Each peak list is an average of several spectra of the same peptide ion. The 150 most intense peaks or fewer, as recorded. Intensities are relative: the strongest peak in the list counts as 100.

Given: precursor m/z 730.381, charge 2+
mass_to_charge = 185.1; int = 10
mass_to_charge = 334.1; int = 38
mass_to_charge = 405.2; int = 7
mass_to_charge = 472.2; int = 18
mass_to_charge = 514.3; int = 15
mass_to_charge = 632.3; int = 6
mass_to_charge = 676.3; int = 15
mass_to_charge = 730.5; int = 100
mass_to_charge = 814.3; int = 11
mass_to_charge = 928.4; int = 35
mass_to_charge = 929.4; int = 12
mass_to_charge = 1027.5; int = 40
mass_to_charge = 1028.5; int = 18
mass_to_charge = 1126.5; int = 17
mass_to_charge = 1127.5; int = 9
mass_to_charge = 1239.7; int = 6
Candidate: GYLVVDHELATSR
Estimated confidence: 90%
Modifications: none
Matched intensity: 55%
Assigned peaks: y6 676.3, y8 928.4, y9 1027.5, y10 1126.5, y11 1239.7, b3 334.1, a4 405.2, y8+i 929.4, y9+i 1028.5, y10+i 1127.5

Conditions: The sample originates from Zea mays. Precursors were fragmented using HCD. Fragments were measured at unit resolution, so match them within 0.5 m/z.